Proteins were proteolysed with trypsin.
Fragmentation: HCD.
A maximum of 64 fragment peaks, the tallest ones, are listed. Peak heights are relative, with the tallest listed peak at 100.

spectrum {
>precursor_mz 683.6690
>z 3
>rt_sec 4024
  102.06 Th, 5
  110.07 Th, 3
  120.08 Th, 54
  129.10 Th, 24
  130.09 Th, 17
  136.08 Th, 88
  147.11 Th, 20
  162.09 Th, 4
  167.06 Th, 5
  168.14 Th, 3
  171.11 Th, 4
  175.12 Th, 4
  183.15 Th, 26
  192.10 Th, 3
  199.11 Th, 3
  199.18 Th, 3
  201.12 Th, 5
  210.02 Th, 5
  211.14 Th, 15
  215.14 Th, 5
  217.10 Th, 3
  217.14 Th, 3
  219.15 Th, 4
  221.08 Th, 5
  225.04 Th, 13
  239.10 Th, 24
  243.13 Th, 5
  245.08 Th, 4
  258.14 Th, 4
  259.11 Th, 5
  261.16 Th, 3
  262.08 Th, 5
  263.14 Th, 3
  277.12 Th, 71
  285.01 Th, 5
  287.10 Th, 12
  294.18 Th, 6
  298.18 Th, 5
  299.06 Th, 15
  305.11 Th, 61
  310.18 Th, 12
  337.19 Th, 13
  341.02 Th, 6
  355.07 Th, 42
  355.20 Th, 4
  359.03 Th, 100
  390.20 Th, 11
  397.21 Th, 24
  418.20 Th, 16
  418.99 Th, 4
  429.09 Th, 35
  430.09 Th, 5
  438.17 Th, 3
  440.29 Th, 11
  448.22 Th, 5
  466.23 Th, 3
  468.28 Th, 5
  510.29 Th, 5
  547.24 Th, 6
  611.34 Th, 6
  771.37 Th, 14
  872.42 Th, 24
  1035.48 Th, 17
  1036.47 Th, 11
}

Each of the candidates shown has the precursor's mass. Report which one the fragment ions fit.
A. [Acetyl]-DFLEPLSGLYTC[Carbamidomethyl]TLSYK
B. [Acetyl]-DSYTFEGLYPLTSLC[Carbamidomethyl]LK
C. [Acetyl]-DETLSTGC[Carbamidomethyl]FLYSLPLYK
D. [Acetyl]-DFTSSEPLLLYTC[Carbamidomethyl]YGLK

A.

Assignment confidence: 0.99
Peak labels: 147.11 (y1) | 310.18 (y2) | 397.21 (y3) | 199.11 (y3^2) | 510.29 (y4) | 611.34 (y5) | 771.37 (y6) | 872.42 (y7) | 1035.48 (y8) | 305.11 (b2) | 418.20 (b3) | 547.24 (b4) | 129.10 (y1-H2O) | 130.09 (y1-NH3) | 287.10 (b2-H2O) | 277.12 (a2) | 390.20 (a3) | 171.11 (int GL) | 183.15 (int PL-CO) | 201.12 (int LS) | 211.14 (int PL) | 215.14 (int TL) | 243.13 (int LE) | 258.14 (int LSG) | 261.16 (int FL) | 262.08 (int TC[Carbamidomethyl]) | 298.18 (int PLS) | 355.20 (int PLSG) | 468.28 (int PLSGL) | 102.06 (E immonium) | 120.08 (F immonium) | 136.08 (Y immonium)